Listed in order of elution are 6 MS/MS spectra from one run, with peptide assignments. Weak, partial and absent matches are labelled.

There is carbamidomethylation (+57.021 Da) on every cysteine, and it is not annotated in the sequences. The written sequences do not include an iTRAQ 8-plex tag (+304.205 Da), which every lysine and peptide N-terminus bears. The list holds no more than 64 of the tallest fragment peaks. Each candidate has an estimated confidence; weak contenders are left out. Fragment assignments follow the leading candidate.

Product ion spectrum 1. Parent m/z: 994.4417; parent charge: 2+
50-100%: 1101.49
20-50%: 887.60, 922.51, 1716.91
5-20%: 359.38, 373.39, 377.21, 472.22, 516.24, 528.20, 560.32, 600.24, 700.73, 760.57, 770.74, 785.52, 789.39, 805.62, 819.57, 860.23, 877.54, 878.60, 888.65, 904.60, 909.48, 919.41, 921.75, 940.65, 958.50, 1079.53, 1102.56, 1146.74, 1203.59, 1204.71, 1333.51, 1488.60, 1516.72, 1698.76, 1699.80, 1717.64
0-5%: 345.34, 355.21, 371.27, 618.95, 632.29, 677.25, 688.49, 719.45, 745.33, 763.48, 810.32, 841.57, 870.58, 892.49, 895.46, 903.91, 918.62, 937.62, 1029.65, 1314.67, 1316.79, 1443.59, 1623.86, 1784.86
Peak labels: 472.22 y4 | 887.60 y9 | 1146.74 y12 +GSD | 1203.59 y13 +G | 785.52 b4 | 1101.49 b8 | 1316.79 b11 +GSA | 1516.72 b13 +AE | 1716.91 b15 +AE | 870.58 y9-NH3 | 1314.67 y14-H2O | 1443.59 y15-H2O | 1698.76 b15-H2O | 958.50 a7 | 888.65 y9 M+1 | 1102.56 b8 M+1 | 1699.80 b15-H2O M+1
Proposed peptides:
- AEEEGGSDGSAAEAEPR and a sodium ion in place of a proton (+21.982 Da), position not fixed by the fragments (0.40)

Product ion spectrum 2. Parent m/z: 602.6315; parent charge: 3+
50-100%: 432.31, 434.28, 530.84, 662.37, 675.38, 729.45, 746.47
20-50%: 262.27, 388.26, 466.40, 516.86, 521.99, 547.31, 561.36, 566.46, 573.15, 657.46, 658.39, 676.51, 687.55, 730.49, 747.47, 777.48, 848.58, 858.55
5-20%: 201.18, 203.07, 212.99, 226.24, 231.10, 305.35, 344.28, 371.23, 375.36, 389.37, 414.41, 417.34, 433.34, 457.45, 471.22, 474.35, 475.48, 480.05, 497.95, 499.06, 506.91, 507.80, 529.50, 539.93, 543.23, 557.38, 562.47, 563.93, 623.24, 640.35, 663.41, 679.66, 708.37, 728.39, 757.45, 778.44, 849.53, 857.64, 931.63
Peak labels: 262.27 y2 +SR | 375.36 y3 +L | 432.31 y4 +G | 561.36 y5 +E | 675.38 y6 +N | 746.47 y7 +A | 480.05 y9++ +T(-18.01)E | 573.15 y11++ +DA | 434.28 b1 +E | 547.31 b2 +L | 662.37 b3 +D | 777.48 b4 +D | 848.58 b5 +A | 530.84 b7++ +T(-18.01)E | 566.46 b8++ +A | 658.39 y6-NH3 | 521.99 b7-H2O++ | 433.34 y4 M+1 | 562.47 y5 M+1 | 663.41 b3 M+1 | 676.51 y6 M+1 | 747.47 y7 M+1 | 778.44 b4 M+1 | 849.53 b5 M+1
Proposed peptides:
- ELDDAT(-18.01)EANEGLSR (0.70)
- ELDDATE(-18.01)ANEGLSR (0.20)
Same sequence; the site is what is uncertain.

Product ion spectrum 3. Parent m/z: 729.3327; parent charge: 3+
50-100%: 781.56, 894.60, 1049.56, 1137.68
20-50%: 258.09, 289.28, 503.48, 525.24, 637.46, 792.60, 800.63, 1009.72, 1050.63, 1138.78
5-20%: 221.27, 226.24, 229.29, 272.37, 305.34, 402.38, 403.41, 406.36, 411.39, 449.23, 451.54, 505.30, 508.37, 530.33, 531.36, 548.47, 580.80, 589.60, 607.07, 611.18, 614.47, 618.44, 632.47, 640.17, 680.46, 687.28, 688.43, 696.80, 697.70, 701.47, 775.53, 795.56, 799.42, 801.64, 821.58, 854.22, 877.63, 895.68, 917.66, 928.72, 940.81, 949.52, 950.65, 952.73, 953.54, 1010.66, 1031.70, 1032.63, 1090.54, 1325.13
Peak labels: 289.28 y2 +NR | 402.38 y3 +I | 632.47 y5 +ET | 792.60 y6 +C | 1049.56 y8 +PC | 525.24 y8++ | 589.60 y9++ +Q | 406.36 b1 +T | 618.44 b3 +D(-18.01)D | 781.56 b4 +Y | 894.60 b5 +L | 1009.72 b6 +D | 1137.68 b7 +Q | 949.52 b13++ | 272.37 y2-NH3 | 614.47 y5-H2O | 775.53 y6-NH3 | 1031.70 y8-H2O | 1032.63 y8-NH3 | 877.63 b5-NH3 | 940.81 b13-H2O++ | 503.48 y4 or b2 | 895.68 b5 M+1 | 1010.66 b6 M+1 | 1050.63 y8 M+1 | 1138.78 b7 M+1
Proposed peptides:
- TD(-18.01)DYLDQPCCETINR (0.40)
- TDD(-18.01)YLDQPCCETINR (0.40)
- T(-18.01)DDYLDQPCCETINR (0.10)
Same sequence; the site is what is uncertain.
Source protein: Rab GDP dissociation inhibitor beta (Gdi2, P50399)

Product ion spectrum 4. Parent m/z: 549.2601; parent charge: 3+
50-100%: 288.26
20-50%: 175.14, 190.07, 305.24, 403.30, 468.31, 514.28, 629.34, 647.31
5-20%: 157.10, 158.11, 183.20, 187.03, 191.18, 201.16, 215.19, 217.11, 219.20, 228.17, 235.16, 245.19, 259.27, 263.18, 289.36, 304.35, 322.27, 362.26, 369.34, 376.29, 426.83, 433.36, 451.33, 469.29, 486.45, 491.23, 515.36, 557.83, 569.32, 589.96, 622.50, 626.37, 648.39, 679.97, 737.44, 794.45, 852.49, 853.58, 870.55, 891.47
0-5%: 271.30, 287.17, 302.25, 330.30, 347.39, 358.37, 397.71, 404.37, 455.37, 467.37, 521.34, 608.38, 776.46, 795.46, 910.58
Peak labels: 175.14 y1 +R | 288.26 y2 +L | 403.30 y3 +D | 647.31 y5 +DE | 794.45 y6 +F | 397.71 y6++ | 455.37 y7++ +D | 589.96 y10++ +TGE(-18.01) | 468.31 b1 +Y | 569.32 b2 +T | 626.37 b3 +G | 737.44 b4 +E(-18.01) | 852.49 b5 +D | 426.83 b5++ | 557.83 b7++ +FD | 622.50 b8++ +E | 679.97 b9++ +D | 157.10 y1-H2O | 158.11 y1-NH3 | 514.28 y4-H2O | 629.34 y5-H2O | 608.38 b3-H2O | 404.37 y3 M+1 | 469.29 b1 M+1 | 648.39 y5 M+1 | 795.46 y6 M+1 | 853.58 b5 M+1
Proposed peptides:
- YTGE(-18.01)DFDEDLR (0.65)
- YTGED(-18.01)FDEDLR (0.10)
- YT(-18.01)GEDFDEDLR (0.10)
Same sequence; the site is what is uncertain.

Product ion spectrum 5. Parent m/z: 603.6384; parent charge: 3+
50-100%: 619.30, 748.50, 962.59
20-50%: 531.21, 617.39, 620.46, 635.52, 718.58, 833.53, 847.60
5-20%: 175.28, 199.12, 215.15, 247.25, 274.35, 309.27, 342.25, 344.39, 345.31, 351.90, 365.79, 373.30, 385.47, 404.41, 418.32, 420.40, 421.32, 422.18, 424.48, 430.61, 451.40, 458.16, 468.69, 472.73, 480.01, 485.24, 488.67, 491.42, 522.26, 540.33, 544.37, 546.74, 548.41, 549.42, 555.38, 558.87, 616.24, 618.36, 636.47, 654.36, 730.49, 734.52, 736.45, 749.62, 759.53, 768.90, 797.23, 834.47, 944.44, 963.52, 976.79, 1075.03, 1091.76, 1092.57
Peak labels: 175.28 y1 +R | 274.35 y2 +V | 421.32 y3 +M(+15.99) | 619.30 y5 +D(-18.01)T | 718.58 y6 +V | 833.53 y7 +D | 962.59 y8 +E | 531.21 y9++ +V | 420.40 b1 +D | 548.41 b2 +Q | 635.52 b3 +S | 748.50 b4 +L | 847.60 b5 +V | 424.48 b5++ | 976.79 b6 +E | 1091.76 b7 +D | 404.41 y3-NH3 | 617.39 b3-H2O | 730.49 b4-H2O | 480.01 b6-H2O++ | 759.53 b11-H2O++ | 620.46 y5 M+1 | 636.47 b3 M+1 | 749.62 b4 M+1 | 834.47 y7 M+1 | 963.52 y8 M+1 | 1092.57 b7 M+1
Proposed peptides:
- DQSLVEDVD(-18.01)TM(+15.99)VR (0.85)
Precursor error: +0.3 ppm; Bonds covered: 11 of 12; Order taken from the database: D9-T10

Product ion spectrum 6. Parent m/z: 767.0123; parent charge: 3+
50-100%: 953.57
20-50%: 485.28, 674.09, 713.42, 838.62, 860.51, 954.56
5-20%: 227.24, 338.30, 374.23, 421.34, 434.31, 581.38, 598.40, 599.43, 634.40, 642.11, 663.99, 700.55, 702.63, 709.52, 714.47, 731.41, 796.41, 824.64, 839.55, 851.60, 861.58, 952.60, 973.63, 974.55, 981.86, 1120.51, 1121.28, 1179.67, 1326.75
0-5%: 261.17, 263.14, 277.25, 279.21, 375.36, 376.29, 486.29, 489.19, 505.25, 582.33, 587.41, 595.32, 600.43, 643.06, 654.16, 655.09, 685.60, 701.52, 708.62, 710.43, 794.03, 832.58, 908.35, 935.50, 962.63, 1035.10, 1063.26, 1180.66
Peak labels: 338.30 y2 +YR | 485.28 y3 +M(+15.99) | 598.40 y4 +L | 713.42 y5 +D | 1120.51 y8 +M(+31.99)LM | 674.09 y10++ +PE | 731.41 y11++ +D | 434.31 b1 +E | 709.52 b3 +FQ | 838.62 b4 +E | 953.57 b5 +D | 1179.67 b7 +PE | 794.03 b10++ +M(+31.99)LM | 981.86 b13++ +DLM(+15.99) | 1063.26 b14++ +Y | 935.50 b5-H2O | 581.38 b2 or y4-NH3 | 486.29 y3 M+1 | 599.43 y4 M+1 | 710.43 b3 M+1 | 714.47 y5 M+1 | 839.55 b4 M+1 | 954.56 b5 M+1 | 1180.66 b7 M+1
Proposed peptides:
- EFQEDPEM(+31.99)LMDLM(+15.99)YR (0.60)
- EFQEDPEMLM(+31.99)DLM(+15.99)YR (0.30)
Same sequence; the site is what is uncertain.

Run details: Taxon: Rattus rattus. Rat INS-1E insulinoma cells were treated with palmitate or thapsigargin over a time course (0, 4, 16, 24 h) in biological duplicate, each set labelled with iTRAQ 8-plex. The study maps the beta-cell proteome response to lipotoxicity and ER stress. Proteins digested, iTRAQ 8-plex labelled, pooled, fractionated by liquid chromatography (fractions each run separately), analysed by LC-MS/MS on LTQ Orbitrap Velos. Recorded for this sample: material: INS-1E insulinoma cells; strain: INS-1E. Digestion protease: trypsin. The fragmentation method was CID, and the measurements were made on LTQ Orbitrap Velos. Fragment masses are of low resolution, good to about 0.5 m/z.